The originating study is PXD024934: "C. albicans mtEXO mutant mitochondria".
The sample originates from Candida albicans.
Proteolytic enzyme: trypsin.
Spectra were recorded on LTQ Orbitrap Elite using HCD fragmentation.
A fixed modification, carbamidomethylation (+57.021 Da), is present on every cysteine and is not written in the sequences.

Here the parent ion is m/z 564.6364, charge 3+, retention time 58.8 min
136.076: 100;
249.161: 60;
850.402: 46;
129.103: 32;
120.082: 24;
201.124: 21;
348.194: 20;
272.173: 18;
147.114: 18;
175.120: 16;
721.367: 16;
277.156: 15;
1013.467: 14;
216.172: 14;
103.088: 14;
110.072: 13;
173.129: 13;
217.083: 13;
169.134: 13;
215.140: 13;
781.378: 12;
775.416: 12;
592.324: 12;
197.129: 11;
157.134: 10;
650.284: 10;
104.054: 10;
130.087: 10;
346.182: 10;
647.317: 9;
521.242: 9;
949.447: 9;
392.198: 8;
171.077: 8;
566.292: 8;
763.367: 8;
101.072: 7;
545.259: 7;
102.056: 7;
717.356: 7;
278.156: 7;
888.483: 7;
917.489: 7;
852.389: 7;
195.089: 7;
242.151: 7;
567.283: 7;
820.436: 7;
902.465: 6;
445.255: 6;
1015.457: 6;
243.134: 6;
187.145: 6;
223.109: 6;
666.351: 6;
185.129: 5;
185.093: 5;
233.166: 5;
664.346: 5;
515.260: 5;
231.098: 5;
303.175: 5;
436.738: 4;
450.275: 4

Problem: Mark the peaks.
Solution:
ion	m/z
Imm-F	120.082
y1	175.120
y6	721.367
b6	775.416
y5	592.324
y3	346.182
b5	647.317
Imm-E	102.056
y8	917.489
y7	820.436
y4	445.255
b7++	436.738

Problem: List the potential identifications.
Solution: DRFVEKPVEFVGNR
Estimated probability: 99%
Other candidates: none